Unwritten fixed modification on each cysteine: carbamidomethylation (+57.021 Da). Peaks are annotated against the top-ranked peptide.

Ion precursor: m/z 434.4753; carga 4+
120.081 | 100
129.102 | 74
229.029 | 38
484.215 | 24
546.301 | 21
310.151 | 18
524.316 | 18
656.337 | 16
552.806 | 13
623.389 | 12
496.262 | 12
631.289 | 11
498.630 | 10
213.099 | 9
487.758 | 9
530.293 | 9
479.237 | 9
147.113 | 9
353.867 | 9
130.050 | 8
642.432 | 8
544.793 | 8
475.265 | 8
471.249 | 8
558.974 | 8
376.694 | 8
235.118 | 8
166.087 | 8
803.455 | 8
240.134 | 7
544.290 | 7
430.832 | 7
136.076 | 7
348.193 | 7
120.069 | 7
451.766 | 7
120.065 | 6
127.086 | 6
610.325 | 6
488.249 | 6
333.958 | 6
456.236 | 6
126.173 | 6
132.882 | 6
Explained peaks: 213.099 y2 | 310.151 y3 | 484.215 y5 | 631.289 y6 | 496.262 b8^2 | 552.806 b9^2 | 544.290 b9-NH3^2 | 348.193 internal-LFS | 120.081 immonium F | 544.793 b9-NH3^2 isotope
Proposed peptide: KDKSKEFQLFSSPHG, fairly confident
Elemental formula: C78H119N21O24
Theoretical neutral mass: 1733.8737 Da
Matched intensity: 35%
Bonds covered: 5 of 14
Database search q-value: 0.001
Protein: Serotransferrin (TF, P02787)
Stretches of unproven order: K1-Q8, H14-G15

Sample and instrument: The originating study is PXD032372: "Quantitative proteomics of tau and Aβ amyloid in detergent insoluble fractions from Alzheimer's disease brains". Sample species: Homo sapiens. Conditions of this sample: material: frontal cortex; clinical group: Alzheimer's disease. Digestion: Lys-N. MS instrument: Orbitrap Eclipse | fragmentation: HCD.